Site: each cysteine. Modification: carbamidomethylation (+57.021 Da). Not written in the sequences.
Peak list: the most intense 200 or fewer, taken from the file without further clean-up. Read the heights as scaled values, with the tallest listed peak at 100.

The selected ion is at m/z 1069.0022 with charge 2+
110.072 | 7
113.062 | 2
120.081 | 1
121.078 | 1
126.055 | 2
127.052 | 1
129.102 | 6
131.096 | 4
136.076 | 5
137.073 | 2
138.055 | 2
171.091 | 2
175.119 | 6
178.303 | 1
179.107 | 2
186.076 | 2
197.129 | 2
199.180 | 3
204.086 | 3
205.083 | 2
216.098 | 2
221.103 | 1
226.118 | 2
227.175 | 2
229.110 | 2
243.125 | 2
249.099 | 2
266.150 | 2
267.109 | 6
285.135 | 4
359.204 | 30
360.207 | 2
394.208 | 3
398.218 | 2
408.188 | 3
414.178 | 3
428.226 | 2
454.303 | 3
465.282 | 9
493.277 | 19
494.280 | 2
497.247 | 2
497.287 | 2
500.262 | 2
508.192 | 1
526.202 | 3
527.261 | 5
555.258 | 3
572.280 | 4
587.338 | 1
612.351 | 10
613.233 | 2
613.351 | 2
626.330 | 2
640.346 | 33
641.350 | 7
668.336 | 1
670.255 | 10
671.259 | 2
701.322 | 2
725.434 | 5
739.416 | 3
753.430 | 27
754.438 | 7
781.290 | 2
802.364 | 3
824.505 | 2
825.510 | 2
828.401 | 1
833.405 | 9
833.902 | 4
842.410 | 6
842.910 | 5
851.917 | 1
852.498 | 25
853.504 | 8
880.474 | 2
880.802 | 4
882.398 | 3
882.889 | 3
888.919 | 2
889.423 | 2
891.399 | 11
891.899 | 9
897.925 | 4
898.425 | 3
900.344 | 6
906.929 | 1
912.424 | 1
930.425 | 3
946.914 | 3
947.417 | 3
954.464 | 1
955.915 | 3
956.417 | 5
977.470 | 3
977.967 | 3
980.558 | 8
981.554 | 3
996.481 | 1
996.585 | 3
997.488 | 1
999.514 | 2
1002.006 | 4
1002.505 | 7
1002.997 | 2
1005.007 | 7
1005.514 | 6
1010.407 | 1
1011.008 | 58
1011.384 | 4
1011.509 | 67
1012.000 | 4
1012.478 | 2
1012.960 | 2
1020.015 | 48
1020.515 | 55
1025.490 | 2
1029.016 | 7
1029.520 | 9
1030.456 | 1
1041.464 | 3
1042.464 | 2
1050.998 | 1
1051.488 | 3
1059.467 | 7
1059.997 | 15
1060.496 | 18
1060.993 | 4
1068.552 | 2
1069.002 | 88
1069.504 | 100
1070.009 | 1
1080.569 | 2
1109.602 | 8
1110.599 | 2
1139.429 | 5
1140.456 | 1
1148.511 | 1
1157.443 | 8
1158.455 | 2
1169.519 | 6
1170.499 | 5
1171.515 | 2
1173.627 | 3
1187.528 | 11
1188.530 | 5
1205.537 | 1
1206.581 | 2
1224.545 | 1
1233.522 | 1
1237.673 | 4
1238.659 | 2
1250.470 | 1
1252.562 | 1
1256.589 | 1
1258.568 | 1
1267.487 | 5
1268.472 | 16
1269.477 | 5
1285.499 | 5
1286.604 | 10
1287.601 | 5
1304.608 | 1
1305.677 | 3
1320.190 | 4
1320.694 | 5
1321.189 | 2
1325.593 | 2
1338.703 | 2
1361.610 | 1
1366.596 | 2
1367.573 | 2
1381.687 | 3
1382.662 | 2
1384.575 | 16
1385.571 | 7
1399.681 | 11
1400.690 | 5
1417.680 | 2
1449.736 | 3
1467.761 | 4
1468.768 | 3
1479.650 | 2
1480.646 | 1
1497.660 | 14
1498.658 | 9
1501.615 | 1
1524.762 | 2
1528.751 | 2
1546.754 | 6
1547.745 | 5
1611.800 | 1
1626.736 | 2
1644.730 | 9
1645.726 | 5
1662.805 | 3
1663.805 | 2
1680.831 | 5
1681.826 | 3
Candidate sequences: {"LLEHFLVQEQTEGSS[+79.9663]PSR": "98%"}
PTMs: phosphorylation on S15
Calculated monoisotopic mass: 2135.9889 Da
Precursor mass error: +0.5 ppm
Matched intensity: 69%
Protein match: Root phototropism protein 3 (RPT3, Q9FMF5)
Location: 453-470
Protein's organism: Arabidopsis thaliana
Observed mass: 2135.990 Da
Residues whose order the peaks leave open: P16-S17
Peak annotations: 110.072 = imm(H), 120.081 = imm(F), 175.119 = y1, 199.180 = a2, 227.175 = b2, 249.099 = int. EH-H2O, 267.109 = int. EH, 285.135 = int. HF, 359.204 = y3, 360.207 = y3 isotope, 398.218 = int. HFL, 414.178 = int. EHF, 428.226 = y4-H3PO4, 465.282 = a4, 493.277 = b4, 494.280 = b4 isotope, 497.287 = int. HFLV, 508.192 = y4-H2O, 526.202 = y4, 527.261 = int. LEHF, 572.280 = y6-H3PO4, 612.351 = a5, 613.233 = y5, 613.351 = a5 isotope, 640.346 = b5, 641.350 = b5 isotope, 670.255 = y6, 671.259 = y6 isotope, 701.322 = y7-H3PO4, 725.434 = a6, 753.430 = b6, 754.438 = b6 isotope, 781.290 = y7-H2O, 802.364 = y8-H3PO4, 824.505 = a7, 825.510 = a7 isotope, 842.410 = y15-H3PO4++, 842.910 = y15-H3PO4++ isotope, 852.498 = b7, 853.504 = b7 isotope, 882.398 = y15-H2O++, 882.889 = y15-NH3++, 891.399 = y15++, 891.899 = y15++ isotope, 900.344 = y8, 906.929 = y16-H3PO4++, 930.425 = y9-H3PO4, 946.914 = y16-H2O++, 947.417 = y16-H2O++ isotope, 955.915 = y16++, 956.417 = y16++ isotope, 980.558 = b8, 981.554 = b8 isotope, 1011.384 = y9-NH3, 1020.015 = p-H3PO4++, 1020.515 = p-H3PO4++ isotope, 1059.467 = y10-H3PO4, 1059.997 = p-H2O++, 1060.496 = p-H2O++ isotope, 1060.993 = p-H2O++ 2nd isotope, 1069.002 = p++, 1069.504 = p++ isotope, 1070.009 = p++ 2nd isotope, 1109.602 = b9, 1110.599 = b9 isotope, 1139.429 = y10-H2O, 1157.443 = y10, 1158.455 = y10 isotope, 1187.528 = y11-H3PO4, 1188.530 = y11-H3PO4 isotope, 1267.487 = y11-H2O, 1268.472 = y11-NH3, 1269.477 = y11-NH3 isotope, 1285.499 = y11, 1286.604 = y12-H3PO4, 1287.601 = y12-H3PO4 isotope, 1338.703 = b11, 1384.575 = y12, 1385.571 = y12 isotope, 1399.681 = y13-H3PO4, 1400.690 = y13-H3PO4 isotope, 1449.736 = b12-H2O, 1467.761 = b12, 1468.768 = b12 isotope, 1479.650 = y13-H2O, 1480.646 = y13-H2O isotope, 1497.660 = y13, 1498.658 = y13 isotope, 1524.762 = b13, 1546.754 = y14-H3PO4, 1547.745 = y14-H3PO4 isotope, 1611.800 = b14, 1644.730 = y14, 1645.726 = y14 isotope, 1680.831 = b15-H3PO4, 1681.826 = b15-H3PO4 isotope

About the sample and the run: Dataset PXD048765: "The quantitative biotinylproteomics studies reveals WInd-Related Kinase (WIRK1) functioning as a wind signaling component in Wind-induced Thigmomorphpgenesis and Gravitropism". Biological source: Arabidopsis thaliana. Sample details: material: aerial parts; treatment: wind 4 m/s for 5 min; genotype: MKK2-TurboID transgenic. Acquisition instrument: Orbitrap Fusion Lumos.